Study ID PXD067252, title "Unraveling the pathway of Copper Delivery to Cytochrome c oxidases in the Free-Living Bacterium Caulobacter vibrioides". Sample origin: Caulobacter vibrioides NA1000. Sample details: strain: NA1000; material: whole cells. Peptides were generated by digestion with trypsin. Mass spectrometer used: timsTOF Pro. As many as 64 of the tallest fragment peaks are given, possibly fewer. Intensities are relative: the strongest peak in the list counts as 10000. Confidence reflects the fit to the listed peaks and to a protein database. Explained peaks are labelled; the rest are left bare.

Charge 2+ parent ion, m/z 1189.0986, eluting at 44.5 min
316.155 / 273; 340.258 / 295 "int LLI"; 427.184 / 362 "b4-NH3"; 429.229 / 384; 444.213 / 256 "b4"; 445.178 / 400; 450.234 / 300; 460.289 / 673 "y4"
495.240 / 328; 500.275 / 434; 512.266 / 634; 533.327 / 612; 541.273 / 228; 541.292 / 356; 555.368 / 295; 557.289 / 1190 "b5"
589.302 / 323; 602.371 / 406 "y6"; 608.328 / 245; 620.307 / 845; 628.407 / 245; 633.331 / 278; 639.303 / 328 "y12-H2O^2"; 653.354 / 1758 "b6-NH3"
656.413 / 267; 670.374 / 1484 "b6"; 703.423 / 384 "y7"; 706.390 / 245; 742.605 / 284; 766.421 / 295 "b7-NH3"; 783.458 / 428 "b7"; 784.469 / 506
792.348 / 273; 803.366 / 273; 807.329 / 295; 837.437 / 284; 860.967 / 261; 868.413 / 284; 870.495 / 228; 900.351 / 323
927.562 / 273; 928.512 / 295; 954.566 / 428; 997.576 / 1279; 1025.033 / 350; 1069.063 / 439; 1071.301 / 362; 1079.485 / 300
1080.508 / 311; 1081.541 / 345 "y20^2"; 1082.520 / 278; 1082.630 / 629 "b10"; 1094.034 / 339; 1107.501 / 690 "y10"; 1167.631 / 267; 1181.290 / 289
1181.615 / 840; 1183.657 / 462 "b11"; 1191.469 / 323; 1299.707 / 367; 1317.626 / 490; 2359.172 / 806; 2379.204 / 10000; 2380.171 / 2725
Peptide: QSDLLILGLETSC[Carbamidomethyl]DETAASVVR (high)
Mods: carbamidomethylation on C13
Calculated monoisotopic mass: 2376.1843 Da
Error: -0.7 ppm
Intensity explained: 25%
Backbone bonds with an ion: 11 of 21
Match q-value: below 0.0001
Protein: tRNA N6-adenosine threonylcarbamoyltransferase (tsaD, Q9ABZ9)
Position in protein: 6-27
Residues whose order the peaks leave open: Q1-S2, D3-L4, G8-E10, C13-E15, S19-R22